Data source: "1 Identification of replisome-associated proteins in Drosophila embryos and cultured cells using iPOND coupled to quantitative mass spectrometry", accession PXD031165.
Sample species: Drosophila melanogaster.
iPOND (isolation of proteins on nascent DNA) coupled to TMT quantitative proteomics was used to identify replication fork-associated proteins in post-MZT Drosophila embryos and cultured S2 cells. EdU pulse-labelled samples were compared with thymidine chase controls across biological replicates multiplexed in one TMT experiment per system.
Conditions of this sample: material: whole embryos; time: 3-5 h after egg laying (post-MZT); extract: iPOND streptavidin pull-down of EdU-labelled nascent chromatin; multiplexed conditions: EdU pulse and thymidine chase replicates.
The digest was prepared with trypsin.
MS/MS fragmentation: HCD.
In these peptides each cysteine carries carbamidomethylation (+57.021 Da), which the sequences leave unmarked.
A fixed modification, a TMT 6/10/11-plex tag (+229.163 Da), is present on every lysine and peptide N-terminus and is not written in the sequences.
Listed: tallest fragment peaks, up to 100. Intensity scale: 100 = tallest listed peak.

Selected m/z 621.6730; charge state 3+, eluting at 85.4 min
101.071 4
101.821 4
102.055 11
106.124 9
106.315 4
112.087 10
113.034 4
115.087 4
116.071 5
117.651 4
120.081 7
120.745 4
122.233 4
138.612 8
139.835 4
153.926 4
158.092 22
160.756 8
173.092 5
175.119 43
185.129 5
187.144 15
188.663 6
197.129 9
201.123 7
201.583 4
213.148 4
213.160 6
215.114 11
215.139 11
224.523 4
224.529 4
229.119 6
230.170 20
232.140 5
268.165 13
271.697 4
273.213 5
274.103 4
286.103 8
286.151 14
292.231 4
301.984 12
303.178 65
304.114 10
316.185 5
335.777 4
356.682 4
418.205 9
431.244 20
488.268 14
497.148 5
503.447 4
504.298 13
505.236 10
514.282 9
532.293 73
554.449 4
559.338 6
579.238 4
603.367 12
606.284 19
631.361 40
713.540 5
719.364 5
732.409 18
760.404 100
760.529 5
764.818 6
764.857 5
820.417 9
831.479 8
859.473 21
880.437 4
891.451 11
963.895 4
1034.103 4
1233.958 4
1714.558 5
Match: SNTVEVLATLTSDAGR (0.99)
Monoisotopic mass: 1861.9948 Da
Share of listed intensity explained: 75%
Backbone bonds with an ion: 14 of 15
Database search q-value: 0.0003
Source protein: 26S proteasome non-ATPase regulatory subunit 4 (Rpn10, P55035)
Location: 55-70
Protein's organism: Drosophila melanogaster
Specificity: one end was not made by the enzyme
Residues the ladder does not order: S1-N2
Fragment matches: {"b(5)": 760.404, "b(3)": 532.293, "y(3)": 303.178, "y(1)": 175.119, "b(4)": 631.361, "y(1)-NH3": 158.092, "b(6)": 859.473, "b(2)": 431.244, "cleaved tag": 230.170, "y(6)": 606.284, "a(5)": 732.409, "int(TL-CO)": 187.144, "y(3)-NH3": 286.151, "a(3)": 504.298, "a(4)": 603.367, "int(TL)": 215.139, "y(2)-NH3": 215.114, "y(9)": 891.451, "Imm-E": 102.055, "int(TSD)": 304.114, "y(5)": 505.236, "Imm-R-NH3": 112.087, "y(4)": 418.205, "y(8)": 820.417, "int(TL-H2O)": 197.129, "b(3)-H2O": 514.282, "int(TSD-H2O)": 286.103, "a(6)": 831.479, "int(TV)": 201.123, "int(VL)": 213.160, "int(VE)": 229.119, "int(AT)": 173.092, "int(TLT)": 316.185, "y(7)": 719.364, "y(2)": 232.140, "int(LA)": 185.129, "int(SDA)": 274.103}